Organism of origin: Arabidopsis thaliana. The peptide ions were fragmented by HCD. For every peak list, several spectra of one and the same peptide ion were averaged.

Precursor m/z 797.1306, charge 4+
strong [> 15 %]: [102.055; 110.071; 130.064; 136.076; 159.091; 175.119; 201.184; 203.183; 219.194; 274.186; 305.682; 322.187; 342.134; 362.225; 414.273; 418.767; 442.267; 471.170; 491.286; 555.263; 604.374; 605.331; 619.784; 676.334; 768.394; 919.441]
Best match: (itraq8)-HYYPDEELITSDEELQGWWSEVR
ID confidence: 90%
Chemical formula: C137[13C]7H205N34[15N]O47
Monoisotopic mass: 3184.4932 Da
Cleavages seen: 9 of 22
Source protein: Lipoxygenase 2, chloroplastic (LOX2, P38418)
Marked peaks: 102.055 [immonium E], 110.071 [immonium H], 136.076 [immonium Y], 159.091 [immonium W], 175.119 [y1], 274.186 [y2], 342.134 [int. PDE], 414.273 [a1], 442.267 [b1], 471.170 [int. PDEE], 555.263 [b6^2], 605.331 [b2], 619.784 [b7^2], 676.334 [y5], 768.394 [b3], 919.441 [y7]